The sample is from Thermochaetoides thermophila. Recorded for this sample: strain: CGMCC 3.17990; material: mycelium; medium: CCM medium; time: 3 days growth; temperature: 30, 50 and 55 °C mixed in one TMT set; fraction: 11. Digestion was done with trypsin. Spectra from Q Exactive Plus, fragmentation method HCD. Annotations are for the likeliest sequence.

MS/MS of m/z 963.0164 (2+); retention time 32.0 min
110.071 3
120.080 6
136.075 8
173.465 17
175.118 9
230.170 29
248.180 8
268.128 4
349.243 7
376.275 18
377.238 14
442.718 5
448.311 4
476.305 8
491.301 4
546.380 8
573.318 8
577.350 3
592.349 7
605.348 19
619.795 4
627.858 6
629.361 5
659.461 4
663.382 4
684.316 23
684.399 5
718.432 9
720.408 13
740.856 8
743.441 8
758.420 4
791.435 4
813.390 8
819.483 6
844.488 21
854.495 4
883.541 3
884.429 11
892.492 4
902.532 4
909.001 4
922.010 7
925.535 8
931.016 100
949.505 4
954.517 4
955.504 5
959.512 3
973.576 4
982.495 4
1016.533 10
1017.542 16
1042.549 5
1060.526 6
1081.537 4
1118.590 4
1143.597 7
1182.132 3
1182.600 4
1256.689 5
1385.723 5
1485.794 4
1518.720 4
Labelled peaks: precursor-CH4SO++ 931.016, intact tag 230.170, y8 844.488, b3 605.348, b7-CH4SO 1017.542, b1 377.238, b4 718.432, y1 175.118, b2 476.305, y7 743.441, y11-CH4SO 1143.597, a1 349.243, b5 819.483, imm. F 120.080, y13-CH4SO 1385.723, y10-CH4SO 1042.549, y12-CH4SO 1256.689, y6-NH3 629.361, b8-CH4SO 1118.590, a2 448.311, b8 1182.600, b7 1081.537, a3 577.350, y9 959.512
Peptide call: [+229.1629]-FVEITM[+15.9949]DTPLSALSR - very strong, 99%
Modifications: a TMT 6/10/11-plex tag on the N-terminus and oxidation on M6
Calculated monoisotopic mass: 1924.0179 Da
Share of listed intensity explained: 53%
Cleavages seen: 9 of 14
Taxon: Chaetomium thermophilum